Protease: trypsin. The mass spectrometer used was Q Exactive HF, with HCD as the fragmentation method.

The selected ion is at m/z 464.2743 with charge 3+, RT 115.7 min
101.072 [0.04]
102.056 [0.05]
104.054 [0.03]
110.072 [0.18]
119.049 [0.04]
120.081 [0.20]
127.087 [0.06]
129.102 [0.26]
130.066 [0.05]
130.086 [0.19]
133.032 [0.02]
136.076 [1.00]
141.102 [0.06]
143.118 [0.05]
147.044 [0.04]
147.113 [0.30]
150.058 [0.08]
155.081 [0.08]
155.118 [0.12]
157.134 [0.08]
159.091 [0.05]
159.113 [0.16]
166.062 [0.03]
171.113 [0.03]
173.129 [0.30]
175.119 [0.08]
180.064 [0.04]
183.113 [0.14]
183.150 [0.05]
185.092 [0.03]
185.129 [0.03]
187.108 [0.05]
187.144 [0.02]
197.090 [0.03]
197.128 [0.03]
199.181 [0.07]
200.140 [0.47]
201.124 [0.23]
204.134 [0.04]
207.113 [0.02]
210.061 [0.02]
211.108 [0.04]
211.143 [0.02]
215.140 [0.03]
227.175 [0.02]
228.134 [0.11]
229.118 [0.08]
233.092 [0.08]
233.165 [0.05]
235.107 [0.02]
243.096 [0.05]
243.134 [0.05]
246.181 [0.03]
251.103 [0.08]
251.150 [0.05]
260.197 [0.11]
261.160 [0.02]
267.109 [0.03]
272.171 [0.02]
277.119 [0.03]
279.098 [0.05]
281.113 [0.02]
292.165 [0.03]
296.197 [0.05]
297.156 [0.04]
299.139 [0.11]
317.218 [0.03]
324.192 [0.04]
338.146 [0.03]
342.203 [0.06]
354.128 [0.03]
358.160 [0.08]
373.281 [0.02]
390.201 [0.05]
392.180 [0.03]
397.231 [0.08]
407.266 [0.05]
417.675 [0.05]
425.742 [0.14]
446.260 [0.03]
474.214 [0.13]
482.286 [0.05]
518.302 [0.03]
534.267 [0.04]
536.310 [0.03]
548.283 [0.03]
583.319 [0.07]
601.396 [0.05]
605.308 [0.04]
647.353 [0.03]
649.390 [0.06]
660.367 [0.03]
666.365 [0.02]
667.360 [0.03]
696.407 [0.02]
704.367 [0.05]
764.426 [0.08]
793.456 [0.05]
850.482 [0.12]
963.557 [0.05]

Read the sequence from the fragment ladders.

The 3+ precursor at m/z 464.2743 corresponds to a neutral mass of 1389.801 Da.

y series from the C-terminal end, starting value H2O + H+ (19.018):
y1 147.113: +128.095 = K
y2 246.181: +99.068 = V
y3 317.218: +71.037 = A
y4 446.260: +129.042 = E
y5 583.319: +137.059 = H
y6 696.407: +113.088 = L/I
y7 793.456: +97.049 = P
y8 850.482: +57.026 = G
y9 963.557: +113.075 = L/I
From: last y ion; to: whole peptide (MH+); difference: 427.25 = an open gap

These steps get as far as <gap 427.25>LGPLHEAVK, leaving the gaps open. I and L are not distinguished.

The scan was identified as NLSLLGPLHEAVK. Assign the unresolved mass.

The gap of 427.25 is NLSL, calculated 427.243.
Its calculated mass is 1389.798 Da, and the precursor gives 1389.801.

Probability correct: 99%
Identified fragments: 200.140 a2, 147.113 y1, 129.102 y1-H2O, 130.086 y1-NH3, 110.072 H immonium, 159.113 y3++, 425.742 y8++, 850.482 y8, 228.134 b2, 397.231 y7++, 583.319 y5, 963.557 y9, 793.456 y7, 482.286 y9++, 102.056 E immonium, 211.108 b2-NH3, 297.156 b3-H2O, 446.260 y4, 647.353 int PLHEAV, 338.146 int HEA, 246.181 y2, 548.283 int PLHEA, 317.218 y3, 292.165 y5++, 696.407 y6